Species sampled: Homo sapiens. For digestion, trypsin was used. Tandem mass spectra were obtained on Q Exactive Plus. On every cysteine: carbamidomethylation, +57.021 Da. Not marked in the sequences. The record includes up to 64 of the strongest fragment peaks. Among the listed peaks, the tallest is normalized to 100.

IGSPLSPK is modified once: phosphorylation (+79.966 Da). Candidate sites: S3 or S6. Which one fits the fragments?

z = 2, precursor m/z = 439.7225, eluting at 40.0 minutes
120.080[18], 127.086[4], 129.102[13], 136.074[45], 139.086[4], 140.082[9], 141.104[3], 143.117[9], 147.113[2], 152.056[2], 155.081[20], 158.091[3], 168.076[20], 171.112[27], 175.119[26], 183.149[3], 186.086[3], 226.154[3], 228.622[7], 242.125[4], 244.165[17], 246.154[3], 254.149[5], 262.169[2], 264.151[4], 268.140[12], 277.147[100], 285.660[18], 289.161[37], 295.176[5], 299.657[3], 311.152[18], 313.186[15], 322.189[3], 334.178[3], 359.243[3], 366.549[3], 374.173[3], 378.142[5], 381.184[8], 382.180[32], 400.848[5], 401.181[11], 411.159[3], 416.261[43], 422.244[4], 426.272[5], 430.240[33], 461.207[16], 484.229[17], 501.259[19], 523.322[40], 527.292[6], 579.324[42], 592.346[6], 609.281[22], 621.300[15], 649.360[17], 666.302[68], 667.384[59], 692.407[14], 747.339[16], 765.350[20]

The fragment evidence, y5^2 at 311.152, y3 at 411.159 and y5 at 621.300, agrees with S6 but not with S3. Site = S6; peptide = IGSPLS[Phospho]PK.

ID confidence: 0.99
Labelled peaks: 147.113 (y1); 244.165 (y2); 411.159 (y3); 621.300 (y5); 311.152 (y5^2); 765.350 (y7); 171.112 (b2); 129.102 (y1-H2O); 226.154 (y2-H2O); 313.186 (y3-H3PO4); 426.272 (y4-H3PO4); 523.322 (y5-H3PO4); 747.339 (y7-H2O); 374.173 (y7-H2O^2); 143.117 (a2); 378.142 (int(PLS[Phospho]))